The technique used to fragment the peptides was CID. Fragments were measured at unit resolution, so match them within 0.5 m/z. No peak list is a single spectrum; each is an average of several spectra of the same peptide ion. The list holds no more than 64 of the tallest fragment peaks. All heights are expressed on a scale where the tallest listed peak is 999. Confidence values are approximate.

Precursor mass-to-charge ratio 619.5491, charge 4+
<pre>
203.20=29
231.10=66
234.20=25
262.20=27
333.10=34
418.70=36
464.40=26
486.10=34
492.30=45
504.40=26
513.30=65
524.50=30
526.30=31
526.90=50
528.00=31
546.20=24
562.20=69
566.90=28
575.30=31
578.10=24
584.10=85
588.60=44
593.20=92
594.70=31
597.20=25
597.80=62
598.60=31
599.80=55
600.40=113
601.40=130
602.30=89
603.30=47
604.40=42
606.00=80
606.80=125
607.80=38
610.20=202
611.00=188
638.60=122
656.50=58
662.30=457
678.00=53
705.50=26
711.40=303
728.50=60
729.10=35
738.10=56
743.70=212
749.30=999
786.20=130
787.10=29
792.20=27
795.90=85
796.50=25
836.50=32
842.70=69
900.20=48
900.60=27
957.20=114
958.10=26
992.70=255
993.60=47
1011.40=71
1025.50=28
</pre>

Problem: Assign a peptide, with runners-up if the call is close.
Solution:
- TENFANDLDTTSDSKPVVHQTR [confident, 99%]

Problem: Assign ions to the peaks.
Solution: y7 (836.50), y10^2+ (584.10), y12^2+ (678.00), y16^2+ (900.20), y16^3+ (600.40), y17^2+ (957.20), y17^3+ (638.60), y18^2+ (992.70), y18^3+ (662.30), y19^3+ (711.40), y20^3+ (749.30), b2 (231.10), b4 (492.30), b5-17 (546.20), y14^2+ or y21-18^3+ (786.20)

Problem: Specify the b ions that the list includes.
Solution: b2 and b4.